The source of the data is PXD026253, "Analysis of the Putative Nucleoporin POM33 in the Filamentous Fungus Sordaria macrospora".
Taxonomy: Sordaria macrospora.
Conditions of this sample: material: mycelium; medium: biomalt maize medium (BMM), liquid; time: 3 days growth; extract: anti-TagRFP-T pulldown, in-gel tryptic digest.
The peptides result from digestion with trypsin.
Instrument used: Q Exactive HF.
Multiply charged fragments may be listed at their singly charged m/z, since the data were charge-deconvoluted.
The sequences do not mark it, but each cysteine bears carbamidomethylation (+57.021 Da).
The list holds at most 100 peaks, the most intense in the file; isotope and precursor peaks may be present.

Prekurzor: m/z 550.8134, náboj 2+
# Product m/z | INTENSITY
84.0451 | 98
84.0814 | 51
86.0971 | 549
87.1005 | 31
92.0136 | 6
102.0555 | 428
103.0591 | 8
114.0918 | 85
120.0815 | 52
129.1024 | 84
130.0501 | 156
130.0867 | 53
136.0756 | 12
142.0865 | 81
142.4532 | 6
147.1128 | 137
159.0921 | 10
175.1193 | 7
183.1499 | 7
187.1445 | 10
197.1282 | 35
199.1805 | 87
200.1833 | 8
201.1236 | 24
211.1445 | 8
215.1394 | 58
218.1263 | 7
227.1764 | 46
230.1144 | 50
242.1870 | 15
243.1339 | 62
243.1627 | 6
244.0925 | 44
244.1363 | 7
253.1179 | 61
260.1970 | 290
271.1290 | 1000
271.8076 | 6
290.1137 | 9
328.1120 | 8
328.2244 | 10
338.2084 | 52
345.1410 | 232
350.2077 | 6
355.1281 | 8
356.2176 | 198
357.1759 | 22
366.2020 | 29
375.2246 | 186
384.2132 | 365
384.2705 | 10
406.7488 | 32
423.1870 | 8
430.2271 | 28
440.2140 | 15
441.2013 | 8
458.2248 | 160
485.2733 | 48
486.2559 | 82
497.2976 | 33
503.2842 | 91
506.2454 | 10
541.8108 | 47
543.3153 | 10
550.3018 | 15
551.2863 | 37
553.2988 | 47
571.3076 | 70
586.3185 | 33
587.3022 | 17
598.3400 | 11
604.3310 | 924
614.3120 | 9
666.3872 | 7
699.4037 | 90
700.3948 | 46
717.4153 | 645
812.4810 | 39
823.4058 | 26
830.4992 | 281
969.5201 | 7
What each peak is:
84.0451,imm(E-H2O)
84.0814,imm(K-NH3)
86.0971,imm(L/I)
87.1005,imm(L/I) isotope
102.0555,imm(E)
103.0591,imm(E) isotope
114.0918,a1
129.1024,y1-H2O
130.0867,y1-NH3
142.0865,b1
147.1128,y1
187.1445,int(LT-CO)
197.1282,int(LT-H2O)
199.1805,int(LL-CO)
200.1833,int(LL-CO) isotope
215.1394,int(LT)
227.1764,int(LL)
230.1144,int(TQ)
242.1870,y2-H2O
243.1339,a2
244.0925,int(QD)
244.1363,a2 isotope
253.1179,b2-H2O
260.1970,y2
271.1290,b2
328.2244,int(LLT)
345.1410,int(TQD)
350.2077,y6-H2O++
356.2176,a3
357.1759,int(QDL)
366.2020,b3-H2O
375.2246,y3
384.2132,b3
406.7488,y7-H2O++
458.2248,int(LTQD)
485.2733,y4-H2O
486.2559,y4-NH3
497.2976,b4
503.2842,y4
541.8108,precursor-H2O++
586.3185,y5-H2O
587.3022,y5-NH3
598.3400,b5
604.3310,y5
699.4037,y6-H2O
700.3948,y6-NH3
717.4153,y6
812.4810,y7-H2O
830.4992,y7
Top hit: (+27.99)-LELLTQDLK (90%)
Modified residues: formylation on the N-terminus
Chemical formula: C49H85N11O17
Theoretical neutral mass: 1099.6125 Da
Precursor mass error: -0.2 ppm
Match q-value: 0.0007
Measured neutral mass: 1099.612 Da